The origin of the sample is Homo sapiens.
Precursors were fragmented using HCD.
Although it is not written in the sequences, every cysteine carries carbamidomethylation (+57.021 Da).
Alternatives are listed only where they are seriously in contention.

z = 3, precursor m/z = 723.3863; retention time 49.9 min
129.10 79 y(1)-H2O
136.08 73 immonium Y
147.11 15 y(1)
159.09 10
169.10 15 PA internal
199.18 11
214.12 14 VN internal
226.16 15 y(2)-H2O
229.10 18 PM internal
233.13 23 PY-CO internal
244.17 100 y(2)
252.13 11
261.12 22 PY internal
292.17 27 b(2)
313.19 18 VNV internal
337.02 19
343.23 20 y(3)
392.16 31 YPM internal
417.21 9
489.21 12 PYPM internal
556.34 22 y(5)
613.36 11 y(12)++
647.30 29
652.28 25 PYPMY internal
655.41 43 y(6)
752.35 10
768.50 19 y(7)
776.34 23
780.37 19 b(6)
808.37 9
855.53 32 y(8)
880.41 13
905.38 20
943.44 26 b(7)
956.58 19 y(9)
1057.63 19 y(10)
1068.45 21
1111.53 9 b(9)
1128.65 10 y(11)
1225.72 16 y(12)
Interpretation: YKPYPMYPATTSLVNVVPK
How sure: 99%
Elemental formula: C103H158N22O27S | Theoretical neutral mass: 2167.1387 Da | Share of listed intensity explained: 80% | From protein: Cyclin-dependent kinase 5 (CDK5, Q00535) | Location: 236-254 | Taxon: Homo sapiens